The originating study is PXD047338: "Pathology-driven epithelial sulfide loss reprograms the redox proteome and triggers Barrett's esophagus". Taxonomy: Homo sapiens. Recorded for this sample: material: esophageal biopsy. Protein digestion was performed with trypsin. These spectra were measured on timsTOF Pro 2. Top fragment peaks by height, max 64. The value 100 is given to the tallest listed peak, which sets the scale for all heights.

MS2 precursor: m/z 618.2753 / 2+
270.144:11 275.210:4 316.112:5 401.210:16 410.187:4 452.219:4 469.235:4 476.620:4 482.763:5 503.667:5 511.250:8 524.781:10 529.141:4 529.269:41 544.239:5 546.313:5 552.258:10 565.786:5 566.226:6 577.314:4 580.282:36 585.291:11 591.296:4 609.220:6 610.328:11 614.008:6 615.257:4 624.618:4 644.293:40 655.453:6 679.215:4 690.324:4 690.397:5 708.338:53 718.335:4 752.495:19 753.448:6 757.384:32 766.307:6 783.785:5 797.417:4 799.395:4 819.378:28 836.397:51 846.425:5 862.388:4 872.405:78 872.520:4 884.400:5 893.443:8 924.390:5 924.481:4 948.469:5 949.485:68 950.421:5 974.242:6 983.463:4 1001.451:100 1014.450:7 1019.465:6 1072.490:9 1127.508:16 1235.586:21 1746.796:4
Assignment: YAEDLDQPER
Confidence: near certain
Mods: none
Formula: C52H78N14O21
Mass error: -8.5 ppm
Share of listed intensity explained: 37%
Cleavages seen: 7 of 9
From protein: SAM and SH3 domain-containing protein 1 (SASH1, O94885)
Protein positions: 1130-1139
Observed mass: 1234.536 Da
Stretches of unproven order: P8-R10
Fragment ions: 316.112 [internal-AED] | 401.210 [y3] | 511.250 [y4-H2O] | 529.269 [y4] | 644.293 [y5] | 757.384 [y6] | 872.405 [y7] | 1001.451 [y8] | 1072.490 [y9]